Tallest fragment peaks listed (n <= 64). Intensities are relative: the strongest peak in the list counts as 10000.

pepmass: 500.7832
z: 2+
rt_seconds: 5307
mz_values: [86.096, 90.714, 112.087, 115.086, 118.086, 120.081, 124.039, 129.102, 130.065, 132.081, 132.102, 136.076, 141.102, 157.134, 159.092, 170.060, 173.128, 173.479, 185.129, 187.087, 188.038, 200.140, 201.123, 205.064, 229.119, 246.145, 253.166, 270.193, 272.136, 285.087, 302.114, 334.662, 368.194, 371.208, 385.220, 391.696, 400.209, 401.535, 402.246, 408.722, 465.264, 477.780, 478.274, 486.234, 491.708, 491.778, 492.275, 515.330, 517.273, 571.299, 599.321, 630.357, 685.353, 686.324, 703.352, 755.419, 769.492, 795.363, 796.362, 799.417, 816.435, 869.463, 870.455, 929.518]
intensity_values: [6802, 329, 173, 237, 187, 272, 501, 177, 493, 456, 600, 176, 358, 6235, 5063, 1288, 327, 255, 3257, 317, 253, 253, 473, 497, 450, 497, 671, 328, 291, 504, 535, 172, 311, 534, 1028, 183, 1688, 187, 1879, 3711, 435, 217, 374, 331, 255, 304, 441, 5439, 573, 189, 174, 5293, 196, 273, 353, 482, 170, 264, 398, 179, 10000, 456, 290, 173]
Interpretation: ALWDLRNL
P(correct): 99%
Theoretical neutral mass: 999.5502 Da; Precursor error: +1.7 ppm; Stretches of unproven order: none
Peak assignments: 86.096: immonium L/I | 112.087: immonium R-NH3 | 132.102: y(1) | 157.134: a(2) | 159.092: immonium W | 185.129: b(2) | 229.119: y(2)-NH3 | 246.145: y(2) | 270.193: LR internal | 302.114: WD internal | 371.208: b(3) | 385.220: y(3)-NH3 | 400.209: y(6)-NH3++ | 402.246: y(3) | 408.722: y(6)++ | 465.264: y(7)++ | 486.234: b(4) | 491.778: prec-H2O++ | 515.330: y(4) | 571.299: WDLR internal | 599.321: b(5) | 630.357: y(5) | 755.419: b(6) | 799.417: y(6)-NH3 | 816.435: y(6) | 869.463: b(7) | 929.518: y(7)

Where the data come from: Sample species: Homo sapiens. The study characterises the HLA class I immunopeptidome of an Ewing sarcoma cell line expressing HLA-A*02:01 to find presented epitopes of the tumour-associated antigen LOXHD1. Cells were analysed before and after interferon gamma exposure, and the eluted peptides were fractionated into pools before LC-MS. Sample details: run type: fraction series; strain: SK-N-MC expressing HLA-A*02:01; material: cells; health: Ewing sarcoma; treatment: interferon gamma; dose: 100 IU/mL; time: 24 h; extract: HLA class I peptides (bb7.2 immunoprecipitation); fraction: 2. Protease: none. Data were collected with HCD fragmentation on Orbitrap Fusion.